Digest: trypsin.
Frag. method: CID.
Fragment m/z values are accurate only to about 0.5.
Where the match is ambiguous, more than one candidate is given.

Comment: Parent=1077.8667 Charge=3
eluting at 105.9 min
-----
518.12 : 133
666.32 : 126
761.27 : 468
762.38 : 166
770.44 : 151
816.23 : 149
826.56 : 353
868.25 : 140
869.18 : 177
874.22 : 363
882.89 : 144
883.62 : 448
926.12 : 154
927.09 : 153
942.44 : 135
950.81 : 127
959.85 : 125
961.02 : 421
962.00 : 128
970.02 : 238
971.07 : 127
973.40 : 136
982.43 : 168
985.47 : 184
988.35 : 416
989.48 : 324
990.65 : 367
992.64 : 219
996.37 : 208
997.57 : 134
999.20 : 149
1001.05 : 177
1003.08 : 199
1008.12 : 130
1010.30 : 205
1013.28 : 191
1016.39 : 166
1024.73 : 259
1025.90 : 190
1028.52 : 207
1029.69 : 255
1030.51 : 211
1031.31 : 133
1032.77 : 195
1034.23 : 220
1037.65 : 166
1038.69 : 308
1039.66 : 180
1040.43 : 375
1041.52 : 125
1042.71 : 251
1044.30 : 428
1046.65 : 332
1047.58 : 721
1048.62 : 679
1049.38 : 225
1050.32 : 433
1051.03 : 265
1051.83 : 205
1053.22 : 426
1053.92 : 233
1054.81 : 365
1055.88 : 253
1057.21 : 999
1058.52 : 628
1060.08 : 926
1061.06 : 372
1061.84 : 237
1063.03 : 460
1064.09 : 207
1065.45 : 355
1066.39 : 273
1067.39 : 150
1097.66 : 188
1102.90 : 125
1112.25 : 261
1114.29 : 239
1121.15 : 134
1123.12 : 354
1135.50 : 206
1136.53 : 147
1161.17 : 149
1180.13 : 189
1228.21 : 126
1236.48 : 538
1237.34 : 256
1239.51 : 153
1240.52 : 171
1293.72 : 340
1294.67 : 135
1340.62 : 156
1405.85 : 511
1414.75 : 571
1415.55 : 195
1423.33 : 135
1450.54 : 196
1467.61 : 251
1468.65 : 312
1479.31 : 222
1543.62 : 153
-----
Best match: [+57.0215]-EDPLKDLNDLAQELISSGTFNIDQIEEK
Reliability: unlikely, 25%
Not ruled out: EDPLKDLNDLAQE[+57.0215]LISSGTFNIDQIEEK (unlikely, 5%); EDPLKD[+57.0215]LNDLAQELISSGTFNIDQIEEK (unlikely, 5%); ED[+57.0215]PLKDLNDLAQELISSGTFNIDQIEEK (unlikely, 5%)
Measured neutral mass: 3230.578 Da
Peak identities, taking the likeliest candidate: {"y10+": 1236.48, "y6+": 761.27, "b17-H2O++": 961.02, "y8+": 988.35, "y7+": 874.22, "b14++": 826.56, "b23++": 1293.72, "y8+ 13C": 989.48, "y10+ 13C": 1237.34, "y13+": 1467.61, "b17++": 970.02, "y9+": 1135.50, "y13-NH3+": 1450.54, "b8+": 982.43, "y6+ 13C": 762.38, "b27++": 1543.62, "y22++": 1239.51, "y9+ 13C": 1136.53, "b15++": 882.89, "b7+": 868.25, "y4+": 518.12}